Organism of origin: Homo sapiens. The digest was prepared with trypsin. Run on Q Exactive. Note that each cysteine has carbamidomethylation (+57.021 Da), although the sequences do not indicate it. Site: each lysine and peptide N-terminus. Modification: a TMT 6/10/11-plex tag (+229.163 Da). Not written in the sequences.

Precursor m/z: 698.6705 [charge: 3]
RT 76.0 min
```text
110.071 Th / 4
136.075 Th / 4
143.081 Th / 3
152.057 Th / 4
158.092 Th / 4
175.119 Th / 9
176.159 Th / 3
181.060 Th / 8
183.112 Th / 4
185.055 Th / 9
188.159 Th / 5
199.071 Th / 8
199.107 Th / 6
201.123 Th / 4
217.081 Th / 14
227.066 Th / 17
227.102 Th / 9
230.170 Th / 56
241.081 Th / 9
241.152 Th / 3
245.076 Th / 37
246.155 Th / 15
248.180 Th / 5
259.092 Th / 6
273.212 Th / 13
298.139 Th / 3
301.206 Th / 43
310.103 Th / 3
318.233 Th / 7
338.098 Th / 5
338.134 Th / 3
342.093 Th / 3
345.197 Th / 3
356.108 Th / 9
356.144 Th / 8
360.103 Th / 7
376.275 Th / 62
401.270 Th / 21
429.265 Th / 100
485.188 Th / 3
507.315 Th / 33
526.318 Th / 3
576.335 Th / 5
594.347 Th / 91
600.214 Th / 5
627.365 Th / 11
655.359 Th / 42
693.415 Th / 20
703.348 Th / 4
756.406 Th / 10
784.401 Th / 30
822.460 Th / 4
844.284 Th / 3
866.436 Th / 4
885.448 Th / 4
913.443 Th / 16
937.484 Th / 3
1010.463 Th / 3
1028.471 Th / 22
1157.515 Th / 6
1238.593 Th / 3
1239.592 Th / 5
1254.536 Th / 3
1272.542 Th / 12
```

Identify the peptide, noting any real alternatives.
{"AQPEEEDEDEVSMK": "very strong"}

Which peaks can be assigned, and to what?
199.11 -> internal PE-CO | 217.08 -> internal ED-CO | 227.07 -> internal ED-H2O | 227.10 -> internal PE | 230.17 -> intact tag | 241.08 -> internal EE-H2O | 245.08 -> internal ED | 259.09 -> internal EE | 273.21 -> a1 | 301.21 -> b1 | 338.13 -> internal PEE-H2O | 342.09 -> internal DED-H2O | 356.14 -> internal PEE | 360.10 -> internal DED | 376.28 -> y1 | 401.27 -> a2 | 429.27 -> b2 | 485.19 -> internal PEEE | 507.32 -> y2 | 526.32 -> b3 | 576.34 -> y3-H2O | 594.35 -> y3 | 600.21 -> internal PEEED | 627.37 -> a4 | 655.36 -> b4 | 693.42 -> y4 | 756.41 -> a5 | 784.40 -> b5 | 822.46 -> y5 | 885.45 -> a6 | 913.44 -> b6 | 937.48 -> y6 | 1010.46 -> b7-H2O | 1028.47 -> b7 | 1157.52 -> b8 | 1254.54 -> b9-H2O | 1272.54 -> b9

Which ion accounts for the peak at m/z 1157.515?
The peak at m/z 1157.515 is assigned to b8, which represents the first 8 residues (AQPEEEDE), charge 1+.

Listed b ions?
b1, b2, b3, b4, b5, b6, b7, b8 and b9.

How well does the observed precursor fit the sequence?
The computed m/z is 698.6698; the error is therefore +1.0 ppm.